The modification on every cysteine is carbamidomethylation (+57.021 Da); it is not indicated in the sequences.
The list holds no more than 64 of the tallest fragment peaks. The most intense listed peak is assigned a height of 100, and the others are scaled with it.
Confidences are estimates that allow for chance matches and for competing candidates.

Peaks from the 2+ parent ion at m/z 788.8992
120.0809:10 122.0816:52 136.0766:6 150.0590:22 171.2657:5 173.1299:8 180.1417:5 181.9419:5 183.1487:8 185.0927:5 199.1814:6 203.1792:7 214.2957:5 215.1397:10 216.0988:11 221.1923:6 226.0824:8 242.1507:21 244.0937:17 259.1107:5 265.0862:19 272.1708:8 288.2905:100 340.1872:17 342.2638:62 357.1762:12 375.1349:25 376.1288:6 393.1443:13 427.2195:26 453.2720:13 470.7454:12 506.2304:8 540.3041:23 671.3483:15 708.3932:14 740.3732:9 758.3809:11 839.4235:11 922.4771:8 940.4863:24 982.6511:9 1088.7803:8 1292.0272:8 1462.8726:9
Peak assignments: 150.06 = y1 +M, 265.09 = y2 +D, 393.14 = y3 +Q, 506.23 = y4 +L, 185.09 = b2 +SP, 427.22 = b4 +IE, 540.30 = b5 +I, 671.35 = b6 +M, 758.38 = b7 +S, 375.13 = y3-18, 740.37 = b7-18, 940.49 = b9-18, 340.19 = internal PIE, 357.18 = internal LQD, 453.27 = internal PIEI
Potential peptides:
  SPIEIMSVTLLQDM - 0.99
Mods: none | Chemical formula: C68H117N15O23S2 | Theoretical neutral mass: 1575.7888 Da | Precursor mass error: -3.1 ppm | Explained intensity: 35% | Bond coverage: 9 of 13 | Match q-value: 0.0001 | Neutral mass: 1575.784 Da

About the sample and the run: Recorded for this sample: organism: Arabidopsis thaliana; strain: Columbia; material: submerged culture medium; genotype: wild type; medium: B5 liquid medium with 1% sucrose; extract: Lys-C/trypsin digest. Proteins were cut into peptides with trypsin. The instrument in this experiment was Q Exactive; ions were fragmented by HCD.